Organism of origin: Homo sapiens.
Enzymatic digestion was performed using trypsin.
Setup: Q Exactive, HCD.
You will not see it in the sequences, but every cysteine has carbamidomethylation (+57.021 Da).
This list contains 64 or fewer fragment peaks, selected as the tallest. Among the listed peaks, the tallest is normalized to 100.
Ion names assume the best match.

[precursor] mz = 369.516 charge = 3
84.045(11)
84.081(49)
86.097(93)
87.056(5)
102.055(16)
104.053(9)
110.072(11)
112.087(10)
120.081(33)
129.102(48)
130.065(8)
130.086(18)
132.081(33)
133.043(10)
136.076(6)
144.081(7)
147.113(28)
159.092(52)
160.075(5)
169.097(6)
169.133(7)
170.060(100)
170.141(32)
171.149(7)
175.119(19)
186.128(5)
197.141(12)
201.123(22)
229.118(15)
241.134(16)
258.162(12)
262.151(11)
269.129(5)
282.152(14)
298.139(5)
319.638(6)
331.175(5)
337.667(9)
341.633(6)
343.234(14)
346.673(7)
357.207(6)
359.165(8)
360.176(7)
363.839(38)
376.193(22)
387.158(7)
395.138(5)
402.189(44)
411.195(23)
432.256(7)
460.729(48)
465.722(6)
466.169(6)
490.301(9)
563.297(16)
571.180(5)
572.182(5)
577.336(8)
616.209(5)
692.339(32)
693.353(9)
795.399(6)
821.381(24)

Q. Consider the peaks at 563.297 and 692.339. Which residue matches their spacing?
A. The residue matching the gap of 129.042 is glutamate (E), residue mass 129.043.

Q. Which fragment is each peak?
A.
mz,ion
147.113,y1
432.256,y3
563.297,y4
282.152,y4^2
692.339,y5
346.673,y5^2
821.381,y6
411.195,y6^2
460.729,y7^2
129.102,y1-H2O
130.086,y1-NH3
337.667,y5-H2O^2
402.189,y6-H2O^2
258.162,a2
363.839,p-NH3^3
84.045,imm. E-H2O
84.081,imm. K-NH3
102.055,imm. E
104.053,imm. M
112.087,imm. R-NH3
159.092,imm. W

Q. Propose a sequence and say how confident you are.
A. WVEEMREK
How sure: 99%

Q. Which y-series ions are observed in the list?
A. y1, y3, y4, y5, y6 and y7.

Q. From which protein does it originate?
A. Guanine nucleotide-binding protein-like 3-like protein (GNL3L, Q9NVN8), residues 63 to 70.